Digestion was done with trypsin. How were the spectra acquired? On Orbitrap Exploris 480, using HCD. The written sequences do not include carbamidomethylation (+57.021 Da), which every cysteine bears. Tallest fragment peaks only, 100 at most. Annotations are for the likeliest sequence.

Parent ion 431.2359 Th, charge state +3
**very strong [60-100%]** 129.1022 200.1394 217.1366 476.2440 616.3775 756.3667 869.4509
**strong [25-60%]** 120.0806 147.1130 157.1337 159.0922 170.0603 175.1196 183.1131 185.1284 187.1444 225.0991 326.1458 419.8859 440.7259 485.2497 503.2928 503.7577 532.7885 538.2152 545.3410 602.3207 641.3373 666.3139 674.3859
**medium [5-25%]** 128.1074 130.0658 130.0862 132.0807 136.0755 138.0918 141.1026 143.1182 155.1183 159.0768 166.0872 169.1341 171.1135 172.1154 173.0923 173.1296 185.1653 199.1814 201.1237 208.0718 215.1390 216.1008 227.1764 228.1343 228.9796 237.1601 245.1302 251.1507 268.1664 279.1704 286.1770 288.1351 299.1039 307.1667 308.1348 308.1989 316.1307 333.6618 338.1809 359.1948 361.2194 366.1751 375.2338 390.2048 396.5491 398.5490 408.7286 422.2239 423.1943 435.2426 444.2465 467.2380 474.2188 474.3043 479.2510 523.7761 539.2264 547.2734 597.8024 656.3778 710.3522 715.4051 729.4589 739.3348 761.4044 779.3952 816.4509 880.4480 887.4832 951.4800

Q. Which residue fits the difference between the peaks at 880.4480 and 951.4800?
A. They sit 71.0320 apart, and that matches alanine (A) (residue mass 71.0371).

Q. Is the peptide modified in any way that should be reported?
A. Yes. Modification(s): oxidation on M9.

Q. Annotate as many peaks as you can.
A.
| m/z | ion |
|---|---|
| 129.1022 | y1-H2O+ |
| 130.0658 | y2-NH3++ |
| 130.0862 | y1-NH3+ |
| 147.1130 | y1+ |
| 200.1394 | a2+ |
| 228.1343 | b2+ |
| 268.1664 | internal LAT-H2O |
| 286.1770 | internal LAT |
| 333.6618 | y5++ |
| 359.1948 | y3-CH4SO+ |
| 390.2048 | y6++ |
| 408.7286 | y7-CH4SO++ |
| 423.1943 | y3+ |
| 440.7259 | y7++ |
| 444.2465 | y8-CH4SO++ |
| 467.2380 | y8-H2O++ |
| 474.2188 | y4-CH4SO+ |
| 476.2440 | y8++ |
| 523.7761 | y9-H2O++ |
| 532.7885 | y9++ |
| 538.2152 | y4+ |
| 666.3139 | y5+ |
| 779.3952 | y6+ |
| 816.4509 | y7-CH4SO+ |
| 880.4480 | y7+ |
| 887.4832 | y8-CH4SO+ |
| 951.4800 | y8+ |

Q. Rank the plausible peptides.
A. NLLATIKDM[Oxidation]EK
Conf.: 0.99

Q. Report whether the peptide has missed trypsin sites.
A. 1, located after K7.

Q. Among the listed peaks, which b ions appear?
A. b2.